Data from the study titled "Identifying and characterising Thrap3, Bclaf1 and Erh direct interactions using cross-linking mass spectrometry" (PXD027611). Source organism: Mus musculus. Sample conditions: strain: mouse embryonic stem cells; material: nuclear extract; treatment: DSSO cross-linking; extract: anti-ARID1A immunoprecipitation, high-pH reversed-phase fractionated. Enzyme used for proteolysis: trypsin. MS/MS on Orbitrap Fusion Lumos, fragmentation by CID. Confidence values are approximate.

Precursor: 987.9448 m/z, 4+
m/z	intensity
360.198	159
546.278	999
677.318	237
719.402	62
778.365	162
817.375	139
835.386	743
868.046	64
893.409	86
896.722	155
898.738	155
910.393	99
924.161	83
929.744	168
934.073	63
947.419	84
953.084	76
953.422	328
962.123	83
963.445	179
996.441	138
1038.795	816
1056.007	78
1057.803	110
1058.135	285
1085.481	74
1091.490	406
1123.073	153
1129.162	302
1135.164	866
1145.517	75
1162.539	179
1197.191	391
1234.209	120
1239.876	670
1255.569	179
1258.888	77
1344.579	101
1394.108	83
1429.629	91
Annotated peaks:
y3: 360.198
y4: 546.278
y5: 677.318
y6: 778.365
y7-18: 817.375
y7: 835.386
y8: 963.445
y10-17: 1145.517
y10: 1162.539
b13: 1255.569
Assignment: VSAPPGSSAQQNMPPQMMGGPIQASAEVAQQGTMWQGR and a potassium ion in place of a proton (+37.956 Da), position not fixed by the fragments
Reliability: 40%
Other candidates: none in contention
Neutral mass: 3947.750 Da